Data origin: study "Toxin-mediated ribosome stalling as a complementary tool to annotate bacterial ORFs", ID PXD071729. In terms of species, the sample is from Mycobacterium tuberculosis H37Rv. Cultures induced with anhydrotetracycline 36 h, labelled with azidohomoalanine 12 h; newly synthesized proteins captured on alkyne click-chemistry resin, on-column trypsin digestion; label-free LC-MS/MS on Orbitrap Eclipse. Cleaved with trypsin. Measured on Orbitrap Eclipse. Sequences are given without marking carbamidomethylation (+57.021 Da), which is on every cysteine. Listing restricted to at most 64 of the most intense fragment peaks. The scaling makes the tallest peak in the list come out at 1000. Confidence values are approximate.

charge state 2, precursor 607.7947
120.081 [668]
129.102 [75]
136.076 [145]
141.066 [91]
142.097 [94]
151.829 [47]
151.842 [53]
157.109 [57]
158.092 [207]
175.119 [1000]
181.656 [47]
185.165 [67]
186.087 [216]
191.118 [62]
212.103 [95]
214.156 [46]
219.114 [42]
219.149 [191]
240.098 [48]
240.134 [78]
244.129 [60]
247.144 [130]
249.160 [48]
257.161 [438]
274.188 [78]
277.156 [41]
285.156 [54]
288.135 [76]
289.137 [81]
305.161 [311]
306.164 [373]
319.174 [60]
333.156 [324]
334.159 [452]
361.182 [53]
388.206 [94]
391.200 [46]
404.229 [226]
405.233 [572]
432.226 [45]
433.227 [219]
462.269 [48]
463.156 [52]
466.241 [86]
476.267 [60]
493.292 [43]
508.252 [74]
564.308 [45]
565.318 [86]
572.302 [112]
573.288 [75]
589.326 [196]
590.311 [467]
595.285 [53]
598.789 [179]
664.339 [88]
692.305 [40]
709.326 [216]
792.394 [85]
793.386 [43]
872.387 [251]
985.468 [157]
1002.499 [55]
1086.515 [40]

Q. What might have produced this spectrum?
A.
- QTIYNEFGSR | confident, 99%

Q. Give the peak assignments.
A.
175.119	y1
319.174	y3
466.241	y4
595.285	y5
709.326	y6
872.387	y7
985.468	y8
1086.515	y9
157.109	y1-H2O
158.092	y1-NH3
289.137	y5-H2O^2
692.305	y6-NH3
212.103	b2-H2O
598.789	precursor-H2O^2
391.200	internal IYN
120.081	immonium F
136.076	immonium Y

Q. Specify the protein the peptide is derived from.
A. HTH-type transcriptional regulator AlkX (alkX, O05892), residues 58 to 67.

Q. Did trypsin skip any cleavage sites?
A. Count: 0.